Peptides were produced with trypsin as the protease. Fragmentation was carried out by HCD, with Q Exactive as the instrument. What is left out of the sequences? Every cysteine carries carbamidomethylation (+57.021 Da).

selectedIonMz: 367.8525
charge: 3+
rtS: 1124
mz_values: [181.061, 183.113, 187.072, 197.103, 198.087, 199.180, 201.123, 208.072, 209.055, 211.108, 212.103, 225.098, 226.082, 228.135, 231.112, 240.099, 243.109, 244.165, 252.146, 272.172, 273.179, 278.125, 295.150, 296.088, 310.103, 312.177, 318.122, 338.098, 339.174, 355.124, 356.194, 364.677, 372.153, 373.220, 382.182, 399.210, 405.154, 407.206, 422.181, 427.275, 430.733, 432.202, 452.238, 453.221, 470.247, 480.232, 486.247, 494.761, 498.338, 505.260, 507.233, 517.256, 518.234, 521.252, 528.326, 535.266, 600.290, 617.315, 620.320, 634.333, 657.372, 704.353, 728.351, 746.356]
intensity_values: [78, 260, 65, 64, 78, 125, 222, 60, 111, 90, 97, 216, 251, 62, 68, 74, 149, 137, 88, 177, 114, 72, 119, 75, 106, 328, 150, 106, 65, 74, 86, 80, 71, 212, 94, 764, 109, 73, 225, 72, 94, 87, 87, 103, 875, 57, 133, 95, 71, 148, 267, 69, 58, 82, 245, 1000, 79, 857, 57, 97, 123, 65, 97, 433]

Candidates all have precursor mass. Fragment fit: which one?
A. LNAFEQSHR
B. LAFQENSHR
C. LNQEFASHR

C; LNQEFASHR. How many b and y ions match? 3 for A, 2 for B and 7 for C.

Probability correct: 99%
Assigned peaks: b2-NH3+ 211.108, b2+ 228.135, y2-NH3+ 295.150, y2+ 312.177, b3+ 356.194, y6-H2O++ 364.677, internal-NQE 372.153, y3-NH3+ 382.182, y3+ 399.210, y4-H2O+ 452.238, y4-NH3+ 453.221, y4+ 470.247, y5-NH3+ 600.290, y5+ 617.315, y6-H2O+ 728.351, y6+ 746.356